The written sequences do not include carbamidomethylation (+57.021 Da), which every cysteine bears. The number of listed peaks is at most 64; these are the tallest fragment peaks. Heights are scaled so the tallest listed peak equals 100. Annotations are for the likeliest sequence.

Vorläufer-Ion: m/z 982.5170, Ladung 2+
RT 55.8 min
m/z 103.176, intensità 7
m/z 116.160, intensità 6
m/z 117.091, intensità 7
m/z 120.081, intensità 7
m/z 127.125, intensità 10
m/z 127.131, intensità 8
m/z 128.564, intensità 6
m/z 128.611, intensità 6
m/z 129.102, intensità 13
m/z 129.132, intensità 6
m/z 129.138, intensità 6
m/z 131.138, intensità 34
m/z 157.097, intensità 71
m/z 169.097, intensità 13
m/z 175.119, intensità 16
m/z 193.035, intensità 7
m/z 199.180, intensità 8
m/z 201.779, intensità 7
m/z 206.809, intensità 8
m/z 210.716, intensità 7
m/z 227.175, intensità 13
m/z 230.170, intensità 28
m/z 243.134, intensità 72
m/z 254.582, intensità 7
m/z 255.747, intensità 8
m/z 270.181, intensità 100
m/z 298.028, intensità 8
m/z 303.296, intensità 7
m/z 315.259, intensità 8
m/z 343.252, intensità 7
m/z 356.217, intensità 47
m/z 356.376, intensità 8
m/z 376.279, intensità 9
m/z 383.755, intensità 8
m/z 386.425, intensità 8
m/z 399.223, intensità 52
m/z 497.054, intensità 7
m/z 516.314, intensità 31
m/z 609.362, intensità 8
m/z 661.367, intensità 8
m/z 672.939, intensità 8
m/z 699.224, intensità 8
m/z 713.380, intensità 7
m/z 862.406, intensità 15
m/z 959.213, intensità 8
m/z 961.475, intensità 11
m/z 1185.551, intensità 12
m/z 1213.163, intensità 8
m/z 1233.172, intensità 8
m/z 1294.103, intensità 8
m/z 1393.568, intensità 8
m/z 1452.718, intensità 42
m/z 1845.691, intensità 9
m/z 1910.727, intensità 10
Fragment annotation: 129.102 is a1; 157.097 is b1; 169.097 is internal PA; 175.119 is y1; 199.180 is internal LL-CO; 227.175 is internal LL; 243.134 is internal LE; 270.181 is b2; 356.217 is internal LEI; 399.223 is b3; 516.314 is y4; 609.362 is b5; 862.406 is y7; 961.475 is y8; 1452.718 is y13
Proposed peptide: (+43.01)-LLEIPAVSHVCADLLDR
Assignment confidence: 99%
Alternatives: -
Modifications: carbamylation on the N-terminus
Calculated mass: 1963.0197 Da
Mass error: -0.1 ppm
Precursor neutral mass: 1963.019 Da
Stretches of unproven order: A6-H9, C11-D13, L14-D16

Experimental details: Species: Homo sapiens. The sample: strain: U1810; material: lung cancer cell line cells; time: 32 h after transfection; method: TMT-10plex, HiRIEF, Q Exactive. Proteolytic enzyme: trypsin. The fragmentation method was HCD.